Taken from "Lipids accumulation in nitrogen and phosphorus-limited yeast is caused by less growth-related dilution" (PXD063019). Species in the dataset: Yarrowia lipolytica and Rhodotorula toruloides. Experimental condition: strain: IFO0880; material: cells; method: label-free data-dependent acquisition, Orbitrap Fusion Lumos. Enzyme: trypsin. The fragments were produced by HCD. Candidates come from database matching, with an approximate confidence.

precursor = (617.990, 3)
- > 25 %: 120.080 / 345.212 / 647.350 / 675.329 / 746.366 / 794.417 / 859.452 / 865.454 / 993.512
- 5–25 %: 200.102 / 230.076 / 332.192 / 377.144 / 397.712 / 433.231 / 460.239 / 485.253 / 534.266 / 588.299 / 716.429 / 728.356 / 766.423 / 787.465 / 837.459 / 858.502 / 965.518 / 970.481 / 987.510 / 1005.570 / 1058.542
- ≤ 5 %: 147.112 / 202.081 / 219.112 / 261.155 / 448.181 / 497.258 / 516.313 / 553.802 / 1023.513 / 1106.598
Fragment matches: y7 746.366; b8 993.512; b6 794.417; b5 647.350; y6 675.329; y8 859.452; b2-17(2+) 120.080; b7 865.454; y3 345.212; b7(2+) 433.231; b4 534.266; int. AQ 200.102; b6(2+) 397.712; y9 987.510; y9-17 970.481; y9-18(2+) 485.253; y4 460.239; a7 837.459; y5 588.299; a8 965.518; a6 766.423; y7-18 728.356; y10 1058.542; b8(2+) 497.258; y1 147.112; b9 1106.598; b9(2+) 553.802; int. FA 219.112
Sequence: RVYDLFAQIASQDPTK (prob. 99%)
Chemical formula: C83H130N22O26
Backbone bonds with an ion: 11 of 15
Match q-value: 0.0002
Measured neutral mass: 1850.948 Da
Stretches of unproven order: R1-D4, P14-T15